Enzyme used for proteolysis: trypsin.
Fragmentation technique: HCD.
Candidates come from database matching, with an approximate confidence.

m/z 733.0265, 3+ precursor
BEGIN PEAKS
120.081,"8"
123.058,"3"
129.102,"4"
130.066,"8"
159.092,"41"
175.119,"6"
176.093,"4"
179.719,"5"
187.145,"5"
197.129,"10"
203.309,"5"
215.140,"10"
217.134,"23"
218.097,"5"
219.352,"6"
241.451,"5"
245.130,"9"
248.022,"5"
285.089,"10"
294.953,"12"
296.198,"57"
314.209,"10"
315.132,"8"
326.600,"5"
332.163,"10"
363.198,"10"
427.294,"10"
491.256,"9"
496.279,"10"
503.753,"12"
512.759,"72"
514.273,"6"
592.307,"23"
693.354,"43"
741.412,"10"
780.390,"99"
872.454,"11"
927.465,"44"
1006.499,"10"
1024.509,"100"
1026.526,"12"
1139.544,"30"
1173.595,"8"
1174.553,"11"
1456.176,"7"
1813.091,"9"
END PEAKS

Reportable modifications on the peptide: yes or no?
Negative.

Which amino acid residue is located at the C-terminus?
That is arginine (R).

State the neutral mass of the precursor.
First m/z − 1.00728, then × 3: 2196.058 Da.

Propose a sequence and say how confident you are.
LTVIAENMWDPFSTTQTSR - 99%

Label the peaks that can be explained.
120.081 imm F | 159.092 imm W | 175.119 y1 | 187.145 a2 | 197.129 b2-H2O | 215.140 b2 | 217.134 int PF-CO | 245.130 int PF | 296.198 b3-H2O | 314.209 b3 | 315.132 int AEN | 332.163 int PFS | 363.198 y3 | 427.294 b4 | 491.256 y4 | 503.753 y9-H2O++ | 512.759 y9++ | 592.307 y5 | 693.354 y6 | 741.412 b7 | 780.390 y7 | 872.454 b8 | 927.465 y8 | 1006.499 y9-H2O | 1024.509 y9 | 1139.544 y10